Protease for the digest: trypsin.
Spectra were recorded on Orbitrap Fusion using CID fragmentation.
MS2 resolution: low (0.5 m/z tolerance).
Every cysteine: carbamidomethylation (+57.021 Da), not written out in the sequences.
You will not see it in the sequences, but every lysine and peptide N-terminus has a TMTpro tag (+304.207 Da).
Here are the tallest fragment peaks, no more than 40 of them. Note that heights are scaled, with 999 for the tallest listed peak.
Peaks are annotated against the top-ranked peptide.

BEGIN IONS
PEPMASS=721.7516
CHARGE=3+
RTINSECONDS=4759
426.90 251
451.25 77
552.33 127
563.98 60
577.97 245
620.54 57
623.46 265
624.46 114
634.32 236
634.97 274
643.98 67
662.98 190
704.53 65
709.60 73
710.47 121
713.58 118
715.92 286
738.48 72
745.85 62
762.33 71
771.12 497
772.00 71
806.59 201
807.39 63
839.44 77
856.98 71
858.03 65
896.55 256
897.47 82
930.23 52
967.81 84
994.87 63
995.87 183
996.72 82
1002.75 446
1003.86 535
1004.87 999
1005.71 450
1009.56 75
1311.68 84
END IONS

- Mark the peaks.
  426.90: b2++, 451.25: y1, 552.33: y2, 577.97: b5++, 623.46: y3, 624.46: y3 isotope, 634.32: b6++, 662.98: b7++, 704.53: b8-H2O++, 709.60: a1, 713.58: b8++, 715.92: precursor-H2O+++, 738.48: y4, 771.12: b9++, 806.59: b10++, 839.44: y5, 856.98: b11++, 896.55: y6, 897.47: y6 isotope, 1311.68: y10

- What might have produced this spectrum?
  KDSSQLGTDATK, probability 99%